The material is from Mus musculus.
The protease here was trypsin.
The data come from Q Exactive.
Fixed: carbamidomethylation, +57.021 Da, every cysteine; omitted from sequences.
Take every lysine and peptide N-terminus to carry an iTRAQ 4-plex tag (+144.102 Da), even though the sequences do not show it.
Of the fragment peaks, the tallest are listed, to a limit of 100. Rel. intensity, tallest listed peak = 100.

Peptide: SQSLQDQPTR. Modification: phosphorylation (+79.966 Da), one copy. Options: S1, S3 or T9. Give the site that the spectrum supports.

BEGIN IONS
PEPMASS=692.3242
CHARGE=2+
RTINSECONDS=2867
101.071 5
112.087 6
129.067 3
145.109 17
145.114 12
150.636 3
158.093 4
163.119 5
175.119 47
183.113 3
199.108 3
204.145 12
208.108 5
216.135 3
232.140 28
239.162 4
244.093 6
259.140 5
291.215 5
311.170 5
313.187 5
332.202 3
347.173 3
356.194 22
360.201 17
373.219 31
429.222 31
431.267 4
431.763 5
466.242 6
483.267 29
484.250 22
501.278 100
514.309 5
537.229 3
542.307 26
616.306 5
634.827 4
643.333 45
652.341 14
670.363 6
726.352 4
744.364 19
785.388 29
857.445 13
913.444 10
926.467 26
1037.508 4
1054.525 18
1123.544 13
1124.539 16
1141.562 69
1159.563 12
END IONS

Checked against b1 at 232.140 and b2 at 360.201: S3 fits, no fit for S1. The modification must be on S3, not on T9, to fit y3 at 373.219, y4 at 501.278 and y6 at 744.364. Site = S3; peptide = SQS[Phospho]LQDQPTR.

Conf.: very strong
Explained peaks:
501.278  y4
175.119  y1
643.333  precursor-H3PO4^2+
373.219  y3
785.388  b6-H3PO4
483.267  y4-H2O
232.140  b1
926.467  y8-H3PO4
542.307  b4-H3PO4
356.194  y3-NH3
484.250  y4-NH3
744.364  y6
1054.525  y9-H3PO4
145.109  cleaved tag
360.201  b2
857.445  y7
204.145  a1
913.444  b7-H3PO4
112.087  R-NH3 immonium
670.363  b5-H3PO4
244.093  QD internal
101.071  Q immonium
259.140  y2-NH3
616.306  y5
158.093  y1-NH3
726.352  y6-H2O
199.108  PT internal
332.202  a2